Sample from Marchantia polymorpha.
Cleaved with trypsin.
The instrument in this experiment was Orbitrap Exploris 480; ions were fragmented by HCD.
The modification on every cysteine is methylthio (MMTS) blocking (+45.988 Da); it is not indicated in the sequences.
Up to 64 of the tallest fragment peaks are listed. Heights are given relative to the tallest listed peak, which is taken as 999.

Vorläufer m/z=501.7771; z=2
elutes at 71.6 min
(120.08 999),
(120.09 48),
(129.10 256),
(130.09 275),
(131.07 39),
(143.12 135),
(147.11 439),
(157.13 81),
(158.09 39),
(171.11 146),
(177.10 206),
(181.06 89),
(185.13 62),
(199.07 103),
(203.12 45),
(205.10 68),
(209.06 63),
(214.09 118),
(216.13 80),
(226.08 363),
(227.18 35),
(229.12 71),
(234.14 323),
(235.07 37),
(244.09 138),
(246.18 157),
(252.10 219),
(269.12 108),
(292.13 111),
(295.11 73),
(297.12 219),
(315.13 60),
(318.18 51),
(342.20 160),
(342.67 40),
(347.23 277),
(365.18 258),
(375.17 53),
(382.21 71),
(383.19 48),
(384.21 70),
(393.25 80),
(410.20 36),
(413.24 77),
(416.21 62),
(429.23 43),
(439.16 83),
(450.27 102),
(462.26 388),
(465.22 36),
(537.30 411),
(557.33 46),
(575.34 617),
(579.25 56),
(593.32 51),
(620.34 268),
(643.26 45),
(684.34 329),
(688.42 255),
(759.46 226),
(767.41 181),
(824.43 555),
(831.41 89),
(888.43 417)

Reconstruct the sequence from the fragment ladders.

The precursor ion (m/z 501.7771, charge 2+) has a neutral mass of 1001.540 Da.

y-ion ladder, read starting at the C-terminus, from H2O plus a proton (19.018):
y1 147.11: +128.09 = K
y2 234.14: +87.03 = S
y3 347.23: +113.09 = L/I
y4 462.26: +115.03 = D
y5 575.34: +113.08 = L/I
y6 688.42: +113.08 = L/I
y7 759.46: +71.04 = A
Difference between MH+ and the last y ion: 243.09 = tentatively D + Q, or E + N, or G + W, order unknown

b series, N-terminal residue first, counted from a proton (1.007):
b2 244.09: +243.08 = tentatively D + Q, or E + N, or G + W, order unknown
b3 315.13: +71.04 = A

Result: [gap 243.08]ALLDLSK, incomplete where a mass is shown. Each L may be isoleucine.

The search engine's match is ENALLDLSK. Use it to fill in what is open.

243.08: EN, 243.086 by calculation
Its calculated mass is 1001.539 Da, and the precursor gives 1001.540.

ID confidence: 99%
Fragment assignments: y5 575.34, y1 147.11, y4 462.26, b2-H2O 226.08, y2 234.14, y3 347.23, y1-NH3 130.09, y1-H2O 129.10, y6 688.42, y7 759.46, b3-H2O 297.12, int(LLD) 342.20, b2 244.09, y2-H2O 216.13, int(ALLD) 413.24, b3 315.13, y5-H2O 557.33, int(LDLS) 429.23, b4-H2O 410.20
Looks chimeric with: LGFM(+15.99)SGFVK (2+, m/z 501.26): b2 171.11, y2 246.18, b3 318.18, y3 393.25, y4 450.27, b4 465.22, y5 537.30, y6 684.34, y7 831.41, y8 888.43